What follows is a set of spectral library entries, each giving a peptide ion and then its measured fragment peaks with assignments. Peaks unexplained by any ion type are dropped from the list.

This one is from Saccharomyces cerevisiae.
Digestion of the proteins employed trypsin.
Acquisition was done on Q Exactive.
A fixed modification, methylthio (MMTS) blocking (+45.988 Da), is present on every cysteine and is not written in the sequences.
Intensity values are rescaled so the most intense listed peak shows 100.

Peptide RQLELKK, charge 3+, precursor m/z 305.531
74.060 ... 10 (y1++)
84.045 ... 39 (imm. E-H2O)
84.081 ... 44 (imm. K-NH3)
86.097 ... 100 (imm. L/I)
101.107 ... 2 (imm. K)
102.055 ... 16 (imm. E)
112.087 ... 8 (imm. R-NH3)
129.102 ... 54 (y1-H2O)
130.086 ... 14 (y1-NH3)
147.112 ... 18 (y1)
194.649 ... 7 (y3++)
257.172 ... 2 (a2)
275.208 ... 8 (y2)
285.166 ... 26 (b2)
370.252 ... 3 (a3)
388.289 ... 2 (y3)
398.251 ... 10 (b3)
499.317 ... 8 (y4-H2O)
527.293 ... 8 (b4)
P(correct): 0.95

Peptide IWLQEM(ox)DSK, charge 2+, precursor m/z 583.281
84.045 ... 2 (imm. E-H2O)
84.081 ... 19 (imm. K-NH3)
86.097 ... 100 (imm. L/I)
101.071 ... 7 (imm. Q)
102.055 ... 5 (imm. E)
129.102 ... 23 (y1-H2O)
130.086 ... 8 (y1-NH3)
147.112 ... 7 (y1)
159.091 ... 15 (imm. W)
216.133 ... 2 (y2-H2O)
234.144 ... 14 (y2)
272.172 ... 90 (a2)
300.170 ... 38 (b2)
349.172 ... 2 (y3)
413.256 ... 2 (b3)
496.206 ... 5 (y4)
561.249 ... 5 (y5-CH4SO)
607.235 ... 2 (y5-H2O)
625.249 ... 12 (y5)
689.305 ... 3 (y6-CH4SO)
735.297 ... 3 (y6-H2O)
736.280 ... 8 (y6-NH3)
753.308 ... 11 (y6)
802.390 ... 32 (y7-CH4SO)
866.389 ... 47 (y7)
988.469 ... 6 (y8-CH4SO)
P(correct): 0.99

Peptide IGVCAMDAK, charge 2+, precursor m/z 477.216
72.081 ... 33 (imm. V)
84.081 ... 15 (imm. K-NH3)
86.097 ... 100 (imm. L/I)
104.053 ... 3 (imm. M)
129.102 ... 16 (y1-H2O)
130.086 ... 3 (y1-NH3)
143.118 ... 4 (a2)
147.112 ... 7 (y1)
171.112 ... 10 (b2)
218.149 ... 10 (y2)
221.040 ... 1 (CA internal)
333.176 ... 5 (y3)
377.130 ... 1 (GVCA internal)
464.214 ... 3 (y4)
467.106 ... 3 (CAMD internal)
535.252 ... 5 (y5)
684.248 ... 13 (y6)
783.317 ... 1 (y7)
840.337 ... 13 (y8)
P(correct): 0.99